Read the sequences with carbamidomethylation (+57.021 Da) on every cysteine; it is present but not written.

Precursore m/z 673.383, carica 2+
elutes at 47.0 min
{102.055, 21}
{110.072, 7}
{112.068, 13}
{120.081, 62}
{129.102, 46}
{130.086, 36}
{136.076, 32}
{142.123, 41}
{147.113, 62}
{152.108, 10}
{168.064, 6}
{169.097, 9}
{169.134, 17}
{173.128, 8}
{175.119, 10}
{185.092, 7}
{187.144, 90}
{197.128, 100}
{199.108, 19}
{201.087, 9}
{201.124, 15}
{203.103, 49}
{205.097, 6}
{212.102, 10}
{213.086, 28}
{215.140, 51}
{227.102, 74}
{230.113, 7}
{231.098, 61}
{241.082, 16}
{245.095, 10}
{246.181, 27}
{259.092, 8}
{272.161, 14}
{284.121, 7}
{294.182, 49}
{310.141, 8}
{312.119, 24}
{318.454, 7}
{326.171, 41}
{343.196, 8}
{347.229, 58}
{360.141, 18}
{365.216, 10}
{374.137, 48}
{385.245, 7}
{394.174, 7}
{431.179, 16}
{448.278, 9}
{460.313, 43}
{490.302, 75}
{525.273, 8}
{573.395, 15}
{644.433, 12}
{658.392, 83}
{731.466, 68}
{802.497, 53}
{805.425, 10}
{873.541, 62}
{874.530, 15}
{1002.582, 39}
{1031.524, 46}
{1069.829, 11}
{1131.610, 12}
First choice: ITEEAASALLTVK
Probability correct: 0.99
Modifications: none
Elemental formula: C59H104N14O21
Theoretical neutral mass: 1344.7500 Da
Share of listed intensity explained: 59%
Backbone bonds with an ion: 11 of 12
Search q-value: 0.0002
Protein match: 2-dehydro-3-deoxy-phosphogluconate aldolase (TPE_0516, S5ZKA0)
Measured neutral mass: 1344.751 Da
Peak labels:
ion	m/z
b2-H2O	197.128
a2	187.144
y7	731.466
y1	147.113
y9	873.541
internal TE	231.098
y3	347.229
y8	802.497
b2	215.140
internal TE-CO	203.103
y1-H2O	129.102
y4	460.313
b3-H2O	326.171
y10	1002.582
y1-NH3	130.086
internal TE-H2O	213.086
y2	246.181
imm E	102.055
internal TEE	360.141
internal EE-H2O	241.082
internal TEEA	431.179
y5	573.395
internal TV	201.124
internal SAL	272.161
y6	644.433
internal AAS-H2O	212.102
internal EA	201.087
internal TV-CO	173.128
internal ASAL	343.196
internal EE	259.092
internal AAS	230.113
internal SALL	385.245

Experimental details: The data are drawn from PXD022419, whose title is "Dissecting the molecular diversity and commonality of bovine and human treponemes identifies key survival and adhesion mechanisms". Experimental condition: organism: Treponema pedis; material: cell pellet. The digest was prepared with trypsin. Acquired on Q Exactive.